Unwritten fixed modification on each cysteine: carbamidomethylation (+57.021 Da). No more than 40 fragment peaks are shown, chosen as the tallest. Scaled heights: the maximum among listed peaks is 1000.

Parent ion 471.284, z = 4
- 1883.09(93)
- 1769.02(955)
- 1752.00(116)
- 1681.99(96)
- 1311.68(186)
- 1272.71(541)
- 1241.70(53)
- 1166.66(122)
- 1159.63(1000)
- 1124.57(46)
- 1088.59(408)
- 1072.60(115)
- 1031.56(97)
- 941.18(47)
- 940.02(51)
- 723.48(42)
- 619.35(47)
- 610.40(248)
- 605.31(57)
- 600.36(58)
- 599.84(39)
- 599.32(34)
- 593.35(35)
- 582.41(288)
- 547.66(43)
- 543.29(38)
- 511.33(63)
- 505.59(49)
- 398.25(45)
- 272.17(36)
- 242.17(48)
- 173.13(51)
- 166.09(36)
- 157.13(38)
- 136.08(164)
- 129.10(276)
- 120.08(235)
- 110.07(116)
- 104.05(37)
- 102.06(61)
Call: IQRLVIAGHLLRSYRS
Conf.: 0.99
Mods: none; Matched intensity: 63%; Taxon: Mus musculus; Observed mass: 1881.107 Da; Residues whose order the peaks leave open: H9-S16
Peak annotations: 1031.56 -> y8, 1088.59 -> y9, 1159.63 -> y10, 1272.71 -> y11, 547.66 -> y14^3, 1769.02 -> y15, 398.25 -> b3, 511.33 -> b4, 610.40 -> b5, 723.48 -> b6, 1752.00 -> y15-17, 110.07 -> imm H, 136.08 -> imm Y

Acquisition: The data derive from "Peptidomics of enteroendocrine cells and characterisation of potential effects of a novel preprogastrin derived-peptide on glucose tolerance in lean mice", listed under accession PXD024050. Sampled organism(s): Mus musculus. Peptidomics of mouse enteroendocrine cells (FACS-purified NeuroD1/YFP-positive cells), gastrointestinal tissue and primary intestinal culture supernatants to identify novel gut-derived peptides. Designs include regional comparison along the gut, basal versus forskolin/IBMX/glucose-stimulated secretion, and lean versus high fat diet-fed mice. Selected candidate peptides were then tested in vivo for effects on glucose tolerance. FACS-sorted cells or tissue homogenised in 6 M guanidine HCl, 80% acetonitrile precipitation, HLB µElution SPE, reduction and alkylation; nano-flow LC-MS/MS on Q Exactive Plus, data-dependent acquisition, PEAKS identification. No protease digestion was performed before the peptides were measured.